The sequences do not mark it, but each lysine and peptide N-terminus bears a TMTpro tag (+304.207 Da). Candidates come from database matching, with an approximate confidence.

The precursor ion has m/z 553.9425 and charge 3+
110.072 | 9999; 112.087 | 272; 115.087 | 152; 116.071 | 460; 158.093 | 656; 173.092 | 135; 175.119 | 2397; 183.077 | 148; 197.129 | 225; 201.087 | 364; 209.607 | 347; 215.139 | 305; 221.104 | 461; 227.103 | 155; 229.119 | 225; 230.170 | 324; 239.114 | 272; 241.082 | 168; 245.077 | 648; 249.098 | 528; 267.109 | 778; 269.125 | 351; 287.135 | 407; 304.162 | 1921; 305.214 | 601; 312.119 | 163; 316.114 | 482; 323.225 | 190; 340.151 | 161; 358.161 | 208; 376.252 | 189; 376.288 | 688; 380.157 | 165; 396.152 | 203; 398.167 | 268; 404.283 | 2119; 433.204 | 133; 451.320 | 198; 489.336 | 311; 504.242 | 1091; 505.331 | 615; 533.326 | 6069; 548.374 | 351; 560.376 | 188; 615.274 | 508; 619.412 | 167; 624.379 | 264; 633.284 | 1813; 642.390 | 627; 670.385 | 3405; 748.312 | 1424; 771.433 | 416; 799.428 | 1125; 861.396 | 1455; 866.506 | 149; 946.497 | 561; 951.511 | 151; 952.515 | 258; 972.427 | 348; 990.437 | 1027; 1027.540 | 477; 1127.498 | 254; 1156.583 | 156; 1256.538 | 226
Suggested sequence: VQ[Deamidated]HELDEAEER
Chance of being right: 0.99
Monoisotopic mass: 1658.8072 Da | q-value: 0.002 | Order taken from the database: none
Annotated peaks: {"110.072": "immonium H", "533.326": "b(2)", "670.385": "b(3)", "175.119": "y(1)", "404.283": "b(1)", "304.162": "y(2)", "633.284": "y(5)", "861.396": "y(7)", "748.312": "y(6)", "799.428": "b(4)", "504.242": "y(4)", "990.437": "y(8)", "267.109": "internal Q[Deamidated]H", "376.288": "a(1)", "158.093": "y(1)-NH3", "245.077": "internal DE", "642.390": "a(3)", "505.331": "a(2)", "305.214": "whole tag", "615.274": "y(5)-H2O", "316.114": "internal DEA", "1027.540": "b(6)", "771.433": "a(4)", "287.135": "y(2)-NH3", "201.087": "internal EA", "972.427": "y(8)-H2O", "112.087": "immonium R-NH3", "239.114": "internal Q[Deamidated]H-CO", "1127.498": "y(9)", "1256.538": "y(10)", "229.119": "internal LD", "358.161": "internal ELD", "396.152": "internal Q[Deamidated]HE", "340.151": "internal ELD-H2O", "1156.583": "b(7)", "183.077": "internal EA-H2O", "173.092": "internal EA-CO", "433.204": "y(3)"}

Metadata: The sample was prepared from Homo sapiens. Proteolysis: trypsin. The data come from Q Exactive HF-X. Processing: isotope clusters collapsed and converted to charge 1; other peaks left as measured.